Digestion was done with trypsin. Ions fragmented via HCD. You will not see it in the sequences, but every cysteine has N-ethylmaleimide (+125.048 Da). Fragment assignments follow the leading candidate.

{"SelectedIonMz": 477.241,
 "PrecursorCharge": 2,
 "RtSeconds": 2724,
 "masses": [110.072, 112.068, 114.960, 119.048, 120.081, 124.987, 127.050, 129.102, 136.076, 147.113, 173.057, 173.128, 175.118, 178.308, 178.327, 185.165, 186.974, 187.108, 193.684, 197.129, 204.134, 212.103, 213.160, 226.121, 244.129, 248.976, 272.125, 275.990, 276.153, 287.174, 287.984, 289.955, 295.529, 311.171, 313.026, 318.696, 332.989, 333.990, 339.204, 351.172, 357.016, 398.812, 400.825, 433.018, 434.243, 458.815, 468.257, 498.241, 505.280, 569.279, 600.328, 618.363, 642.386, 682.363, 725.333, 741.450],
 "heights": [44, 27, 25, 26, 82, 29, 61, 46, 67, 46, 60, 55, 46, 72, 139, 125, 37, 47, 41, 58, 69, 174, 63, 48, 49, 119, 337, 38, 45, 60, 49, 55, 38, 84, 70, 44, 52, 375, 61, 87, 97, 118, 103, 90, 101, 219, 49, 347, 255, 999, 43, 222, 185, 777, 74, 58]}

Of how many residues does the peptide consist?
Its length is 9 residues.

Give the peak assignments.
y1 +K 147.113; y2 +G 204.134; y3 +M[Oxidation] 351.172; y4 +F 498.241; y5 +A 569.279; y6 +L 682.363; b2 +GD 173.057; b3 +V 272.125; y1-H2O 129.102; y2-NH3 187.108; y3-CH4SO 287.174; y4-CH4SO 434.243; y5-CH4SO 505.280; y6-CH4SO 618.363; a3 244.129; internal VL-CO 185.165; internal VL 213.160; F immonium 120.081

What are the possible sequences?
GDVLAFM[Oxidation]GK
Estimated probability: 0.99

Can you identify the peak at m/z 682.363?
m/z 682.363 is due to y6, that is, the last 6 residues (LAFMGK), charge 1+.

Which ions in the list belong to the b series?
b2 and b3.

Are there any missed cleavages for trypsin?
It has none.